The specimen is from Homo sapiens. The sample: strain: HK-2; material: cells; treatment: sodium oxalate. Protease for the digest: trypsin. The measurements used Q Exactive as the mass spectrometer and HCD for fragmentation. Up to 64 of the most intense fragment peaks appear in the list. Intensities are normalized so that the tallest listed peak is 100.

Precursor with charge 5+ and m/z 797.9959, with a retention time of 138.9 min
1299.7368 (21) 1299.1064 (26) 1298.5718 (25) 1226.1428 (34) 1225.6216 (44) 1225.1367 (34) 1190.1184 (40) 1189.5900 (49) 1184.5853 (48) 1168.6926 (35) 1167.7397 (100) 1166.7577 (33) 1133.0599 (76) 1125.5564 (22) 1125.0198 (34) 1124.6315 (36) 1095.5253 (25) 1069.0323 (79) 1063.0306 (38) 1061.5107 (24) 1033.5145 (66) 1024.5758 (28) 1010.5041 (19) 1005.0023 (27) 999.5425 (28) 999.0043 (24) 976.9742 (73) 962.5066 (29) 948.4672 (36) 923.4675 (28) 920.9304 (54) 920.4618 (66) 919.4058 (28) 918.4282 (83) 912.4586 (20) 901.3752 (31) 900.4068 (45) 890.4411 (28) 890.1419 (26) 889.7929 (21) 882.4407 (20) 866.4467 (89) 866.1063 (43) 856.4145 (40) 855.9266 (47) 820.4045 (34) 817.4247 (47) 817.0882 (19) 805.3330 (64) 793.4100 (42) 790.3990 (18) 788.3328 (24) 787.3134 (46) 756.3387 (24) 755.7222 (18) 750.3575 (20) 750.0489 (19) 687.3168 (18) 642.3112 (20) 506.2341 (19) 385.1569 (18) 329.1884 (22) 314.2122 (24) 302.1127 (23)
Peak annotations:
ion	m/z
y9	1095.53
y14(2+)	820.40
y15(2+) +A	855.93
y17(2+) +LE	976.97
y18(2+) +L	1033.51
y19(2+) +A	1069.03
y20(2+) +Q	1133.06
y20(3+)	755.72
y21(2+) +I	1189.59
y21(3+)	793.41
y22(2+) +A	1225.14
y22(3+)	817.09
y23(3+) +F	866.11
y24(3+) +A	889.79
y25(3+) +T	923.47
b8-NH3	787.31
y22(3+) iso1	817.42
y23(3+) iso1	866.45
Ranked matches: {"MQGTNGSQIWDTAFAIQALLEAGGHHRPEFSSC(cam)LQK": "90%"}
PTMs: carbamidomethylation on C33 | Formula: C173H265N51O54S2 | Calculated monoisotopic mass: 3984.8999 Da | Matched intensity: 36% | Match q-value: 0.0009 | Species: Homo sapiens | Stretches of unproven order: M1-D11, L20-E21, G23-R27, P28-K36